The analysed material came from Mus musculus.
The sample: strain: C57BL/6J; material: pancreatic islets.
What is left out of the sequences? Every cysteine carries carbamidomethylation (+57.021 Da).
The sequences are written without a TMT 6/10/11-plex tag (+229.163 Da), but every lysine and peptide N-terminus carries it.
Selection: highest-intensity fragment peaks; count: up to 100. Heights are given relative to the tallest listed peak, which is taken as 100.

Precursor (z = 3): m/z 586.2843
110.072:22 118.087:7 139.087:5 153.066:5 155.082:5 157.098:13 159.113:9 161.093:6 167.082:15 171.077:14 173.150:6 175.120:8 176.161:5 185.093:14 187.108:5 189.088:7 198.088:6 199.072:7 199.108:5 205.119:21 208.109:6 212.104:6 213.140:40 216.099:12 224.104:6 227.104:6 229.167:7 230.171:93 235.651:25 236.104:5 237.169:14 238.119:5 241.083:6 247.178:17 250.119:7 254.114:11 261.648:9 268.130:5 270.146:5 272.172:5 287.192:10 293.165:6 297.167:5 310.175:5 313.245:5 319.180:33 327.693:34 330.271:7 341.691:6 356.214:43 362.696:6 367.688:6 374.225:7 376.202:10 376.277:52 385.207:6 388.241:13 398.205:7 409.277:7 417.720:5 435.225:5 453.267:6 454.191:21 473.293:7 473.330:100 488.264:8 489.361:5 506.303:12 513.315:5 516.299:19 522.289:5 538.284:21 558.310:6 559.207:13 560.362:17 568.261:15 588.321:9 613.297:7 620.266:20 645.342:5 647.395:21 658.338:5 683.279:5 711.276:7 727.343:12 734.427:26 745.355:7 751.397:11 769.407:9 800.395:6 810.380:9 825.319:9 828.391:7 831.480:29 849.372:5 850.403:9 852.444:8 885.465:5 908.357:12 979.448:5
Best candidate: GS(ph)PCNTPSSSPK - very strong
Mods: phosphorylation on S2
Formula: C64[13C]8H120N17[15N]2O27PS
Theoretical neutral mass: 1755.8268 Da
Precursor error: +2.4 ppm
Precursor neutral mass: 1755.831 Da
Assigned peaks: 473.330 = y2 | 230.171 = whole tag | 376.277 = y1 | 356.214 = b2-H3PO4 | 831.480 = y6 | 734.427 = y5 | 647.395 = y4 | 454.191 = b2 | 560.362 = y3 | 237.169 = y2 2+ | 908.357 = b6-H2O | 727.343 = b5-H3PO4 | 287.192 = b1 | 825.319 = b5 | 828.391 = b6-H3PO4 | 613.297 = b4-H3PO4 | 711.276 = b4 | 453.267 = b3-H3PO4 | 435.225 = y10 3+ | 272.172 = y3-NH3 2+ | 683.279 = a4